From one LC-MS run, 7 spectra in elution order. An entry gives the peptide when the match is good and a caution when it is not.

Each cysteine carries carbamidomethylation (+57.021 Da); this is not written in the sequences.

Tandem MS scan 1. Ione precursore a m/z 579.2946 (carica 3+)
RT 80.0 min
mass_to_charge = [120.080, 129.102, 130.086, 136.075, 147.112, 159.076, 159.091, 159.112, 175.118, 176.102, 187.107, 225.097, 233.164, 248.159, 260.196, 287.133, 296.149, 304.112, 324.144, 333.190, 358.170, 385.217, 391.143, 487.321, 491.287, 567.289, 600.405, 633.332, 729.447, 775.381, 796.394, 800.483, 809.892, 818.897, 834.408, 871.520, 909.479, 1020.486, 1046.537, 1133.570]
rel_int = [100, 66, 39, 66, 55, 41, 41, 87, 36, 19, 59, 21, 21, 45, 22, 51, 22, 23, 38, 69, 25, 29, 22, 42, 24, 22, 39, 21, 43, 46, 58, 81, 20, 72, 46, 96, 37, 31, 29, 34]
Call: VSSDTLSHIYTFHTK
Estimated probability: 99%
Elemental formula: C78H118N20O25; Precursor mass error: +2.5 ppm; Cleavages seen: 10 of 14
Ions assigned: 120.08 = F immonium; 129.10 = y1-H2O; 130.09 = y1-NH3; 136.08 = Y immonium; 147.11 = y1; 159.11 = a2; 187.11 = b2; 225.10 = SH internal; 248.16 = y2; 304.11 = SDT internal; 385.22 = y3; 391.14 = SSDT internal; 567.29 = y9++; 633.33 = y5; 775.38 = y13++; 796.39 = y6; 809.89 = y14-H2O++; 818.90 = y14++; 909.48 = y7; 1046.54 = y8; 1133.57 = y9
Likely interfering peptide: TGQAAELGGLLK (2+, m/z 579.33): 159.08 = b2; 260.20 = y2; 287.13 = b3; 358.17 = b4; 487.32 = y5; 600.41 = y6; 729.45 = y7; 800.48 = y8; 871.52 = y9

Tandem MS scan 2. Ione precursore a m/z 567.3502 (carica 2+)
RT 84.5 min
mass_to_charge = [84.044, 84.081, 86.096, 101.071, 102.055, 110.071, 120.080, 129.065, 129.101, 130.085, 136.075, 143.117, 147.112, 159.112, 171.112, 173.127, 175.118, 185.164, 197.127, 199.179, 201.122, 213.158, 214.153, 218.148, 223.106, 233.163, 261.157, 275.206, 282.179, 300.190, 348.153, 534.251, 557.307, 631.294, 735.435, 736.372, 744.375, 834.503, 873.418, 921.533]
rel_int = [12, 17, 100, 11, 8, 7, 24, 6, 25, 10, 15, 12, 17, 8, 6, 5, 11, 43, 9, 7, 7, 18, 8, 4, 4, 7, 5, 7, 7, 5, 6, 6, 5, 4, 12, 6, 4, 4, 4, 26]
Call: VLSVFEAIKK
Estimated probability: 99%
Elemental formula: C54H92N12O14; Precursor mass error: +0.2 ppm; Cleavages seen: 5 of 9
Ions assigned: 84.04 = E-H2O immonium; 84.08 = K-NH3 immonium; 86.10 = L/I immonium; 102.06 = E immonium; 120.08 = F immonium; 129.10 = y1-H2O; 130.09 = y1-NH3; 147.11 = y1; 173.13 = LS-CO internal; 185.16 = a2; 201.12 = LS internal; 213.16 = b2; 275.21 = y2; 282.18 = b3-H2O; 300.19 = b3; 348.15 = FEA internal; 735.44 = y6; 834.50 = y7; 921.53 = y8

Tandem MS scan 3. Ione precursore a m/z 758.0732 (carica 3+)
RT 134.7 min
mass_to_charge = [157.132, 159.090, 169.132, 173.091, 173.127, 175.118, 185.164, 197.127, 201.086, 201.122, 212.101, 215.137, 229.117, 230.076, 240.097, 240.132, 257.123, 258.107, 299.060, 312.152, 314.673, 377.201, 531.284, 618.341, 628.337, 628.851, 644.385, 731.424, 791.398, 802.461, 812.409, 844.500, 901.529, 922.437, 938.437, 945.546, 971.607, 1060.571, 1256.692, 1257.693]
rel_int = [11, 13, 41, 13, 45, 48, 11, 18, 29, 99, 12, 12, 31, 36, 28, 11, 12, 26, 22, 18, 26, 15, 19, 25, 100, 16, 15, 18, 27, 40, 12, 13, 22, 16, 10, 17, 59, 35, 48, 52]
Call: AELEQQLASVNSTVAILQTEK
Estimated probability: 90%
Elemental formula: C97H166N26O36; Precursor mass error: +0.9 ppm; Cleavages seen: 7 of 20
Ions assigned: 173.09 = a2; 201.09 = b2; 377.20 = y3; 618.34 = y5; 731.42 = y6; 802.46 = y7; 812.41 = b7; 901.53 = y8

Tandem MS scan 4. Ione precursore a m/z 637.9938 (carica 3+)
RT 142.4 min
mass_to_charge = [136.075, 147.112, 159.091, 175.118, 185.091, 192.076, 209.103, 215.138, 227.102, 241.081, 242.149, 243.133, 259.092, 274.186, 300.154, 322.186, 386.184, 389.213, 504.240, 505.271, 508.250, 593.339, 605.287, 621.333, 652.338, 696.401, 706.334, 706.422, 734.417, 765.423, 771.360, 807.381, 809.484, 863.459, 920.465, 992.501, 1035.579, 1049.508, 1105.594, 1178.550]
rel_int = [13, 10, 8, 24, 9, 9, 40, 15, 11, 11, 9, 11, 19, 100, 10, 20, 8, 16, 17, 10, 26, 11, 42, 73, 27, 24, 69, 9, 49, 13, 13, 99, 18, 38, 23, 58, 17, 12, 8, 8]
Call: AHLGELIEELTTTDDVR
Estimated probability: 99%
Elemental formula: C81H134N22O31; Precursor mass error: +0.5 ppm; Cleavages seen: 14 of 16
Ions assigned: 175.12 = y1; 209.10 = b2; 215.14 = LT internal; 241.08 = EE-H2O internal; 243.13 = EL internal; 259.09 = EE internal; 274.19 = y2; 300.15 = LGE internal; 322.19 = b3; 389.21 = y3; 504.24 = y4; 508.25 = b5; 593.34 = a6; 605.29 = y5; 621.33 = b6; 706.33 = y6; 706.42 = a7; 734.42 = b7; 807.38 = y7; 863.46 = b8; 920.47 = y8; 992.50 = b9; 1049.51 = y9; 1105.59 = b10; 1178.55 = y10

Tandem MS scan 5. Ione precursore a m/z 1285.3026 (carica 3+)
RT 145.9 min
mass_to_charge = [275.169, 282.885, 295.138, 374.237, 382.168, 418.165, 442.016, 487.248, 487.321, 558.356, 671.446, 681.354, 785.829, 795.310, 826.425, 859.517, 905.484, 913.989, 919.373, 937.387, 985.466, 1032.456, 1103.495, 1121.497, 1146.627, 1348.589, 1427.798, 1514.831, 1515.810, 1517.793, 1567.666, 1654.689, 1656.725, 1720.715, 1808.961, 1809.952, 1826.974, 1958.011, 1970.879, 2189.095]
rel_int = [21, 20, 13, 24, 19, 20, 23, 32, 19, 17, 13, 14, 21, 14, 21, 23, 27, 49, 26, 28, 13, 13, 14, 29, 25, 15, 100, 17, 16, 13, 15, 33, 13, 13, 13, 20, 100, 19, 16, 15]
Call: EDFSSGTAAALAGGVTMVCAMPNTSPAITDASTLALVQK
Estimated probability: 90%
Elemental formula: C163H269N43O58S3; Precursor mass error: +7.2 ppm; Cleavages seen: 15 of 38
Ions assigned: 275.17 = y2; 374.24 = y3; 487.32 = y4; 558.36 = y5; 671.45 = y6; 795.31 = b8; 859.52 = y8; 905.48 = y18-NH3++; 913.99 = y18++; 919.37 = b10-H2O; 937.39 = b10; 1032.46 = b11-H2O; 1103.50 = b12-H2O; 1121.50 = b12; 1146.63 = y11; 1427.80 = y14; 1514.83 = y15; 1808.96 = y18-H2O; 1809.95 = y18-NH3; 1826.97 = y18; 1958.01 = y19; 2189.10 = y21

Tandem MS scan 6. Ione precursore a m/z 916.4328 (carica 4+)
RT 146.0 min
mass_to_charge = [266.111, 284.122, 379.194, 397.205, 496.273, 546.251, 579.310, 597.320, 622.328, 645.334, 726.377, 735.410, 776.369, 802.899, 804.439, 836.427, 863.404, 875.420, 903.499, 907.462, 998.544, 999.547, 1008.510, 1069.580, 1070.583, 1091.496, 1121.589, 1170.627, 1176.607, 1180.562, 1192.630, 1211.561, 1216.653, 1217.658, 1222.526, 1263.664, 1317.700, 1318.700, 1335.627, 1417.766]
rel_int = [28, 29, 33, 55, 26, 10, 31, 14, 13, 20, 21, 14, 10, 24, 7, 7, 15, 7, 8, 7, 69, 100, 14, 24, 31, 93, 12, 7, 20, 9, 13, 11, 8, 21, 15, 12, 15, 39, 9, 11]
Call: VSHQAVLSVDETGTEAAAVTTMEIMPMSMPEIMR
Estimated probability: 60%
Ions assigned: 546.25 = y9++; 622.33 = b6; 645.33 = y5; 735.41 = b7; 776.37 = y6; 804.44 = b8-H2O; 863.40 = y7; 875.42 = b18-NH3++; 903.50 = b9-H2O; 1091.50 = y9; 1222.53 = y10; 1335.63 = y11

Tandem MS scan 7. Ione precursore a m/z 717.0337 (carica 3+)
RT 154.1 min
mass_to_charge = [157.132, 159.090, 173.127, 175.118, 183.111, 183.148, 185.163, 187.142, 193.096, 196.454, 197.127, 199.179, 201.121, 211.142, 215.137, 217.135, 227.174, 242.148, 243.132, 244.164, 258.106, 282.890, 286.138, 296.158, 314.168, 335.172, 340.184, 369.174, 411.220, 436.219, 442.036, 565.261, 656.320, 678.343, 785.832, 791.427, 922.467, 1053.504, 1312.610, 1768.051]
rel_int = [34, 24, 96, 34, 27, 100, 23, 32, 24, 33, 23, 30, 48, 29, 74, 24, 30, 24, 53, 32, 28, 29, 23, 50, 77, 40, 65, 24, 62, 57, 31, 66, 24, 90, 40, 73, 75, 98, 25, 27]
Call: EIALPIEACVMMLLETGMK
Estimated probability: 90%
Alternatives: EIALPLEACVMMLLETGMK (confidence 5%)
Elemental formula: C93H161N21O28S4; Precursor mass error: +4.2 ppm; Cleavages seen: 10 of 18
Ions assigned (best match): 183.15 = LP-CO internal; 199.18 = LL-CO internal; 211.14 = LP internal; 215.14 = a2; 227.17 = LL internal; 243.13 = b2; 296.16 = b3-H2O; 314.17 = b3; 335.17 = y3; 340.18 = PIE internal; 411.22 = PIEA internal; 436.22 = y4; 565.26 = y5; 678.34 = y6; 791.43 = y7; 922.47 = y8; 1053.50 = y9; 1312.61 = y11

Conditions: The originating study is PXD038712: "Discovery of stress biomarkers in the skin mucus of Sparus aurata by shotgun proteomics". The analysed material came from Sparus aurata. Conditions of this sample: material: skin mucus; treatment: repeated net-handling. Proteolysis: trypsin. Acquisition was done on Q Exactive.